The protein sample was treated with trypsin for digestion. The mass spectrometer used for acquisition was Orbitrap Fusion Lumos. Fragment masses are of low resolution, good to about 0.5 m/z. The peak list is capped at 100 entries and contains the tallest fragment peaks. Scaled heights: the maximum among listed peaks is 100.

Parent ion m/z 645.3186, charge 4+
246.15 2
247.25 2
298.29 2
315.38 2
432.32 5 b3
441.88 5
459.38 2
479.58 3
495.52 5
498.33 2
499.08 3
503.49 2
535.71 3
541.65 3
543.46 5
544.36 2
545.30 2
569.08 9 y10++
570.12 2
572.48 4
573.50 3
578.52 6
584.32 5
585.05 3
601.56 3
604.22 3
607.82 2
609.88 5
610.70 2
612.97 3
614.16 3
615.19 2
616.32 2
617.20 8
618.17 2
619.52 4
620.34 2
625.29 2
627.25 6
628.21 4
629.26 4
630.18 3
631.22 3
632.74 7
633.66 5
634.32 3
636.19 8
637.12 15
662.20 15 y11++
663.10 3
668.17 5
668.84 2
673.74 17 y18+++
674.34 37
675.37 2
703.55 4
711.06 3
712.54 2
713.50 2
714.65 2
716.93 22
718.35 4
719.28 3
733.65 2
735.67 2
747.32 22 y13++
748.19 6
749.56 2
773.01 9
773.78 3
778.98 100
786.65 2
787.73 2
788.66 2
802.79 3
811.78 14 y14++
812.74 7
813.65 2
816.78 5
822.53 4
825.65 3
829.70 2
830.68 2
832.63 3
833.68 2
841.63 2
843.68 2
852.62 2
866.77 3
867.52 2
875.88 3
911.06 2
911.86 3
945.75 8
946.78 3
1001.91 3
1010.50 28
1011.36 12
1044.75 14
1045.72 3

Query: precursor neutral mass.
By the relation M = (m/z − 1.00728) × 4, M is 2577.245 Da.

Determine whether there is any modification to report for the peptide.
Modifications to report: none.

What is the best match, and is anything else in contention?
NMWKPTAQEGLWFHGGNLHQAR
Conf.: secure, 99%
Alternatives: none in contention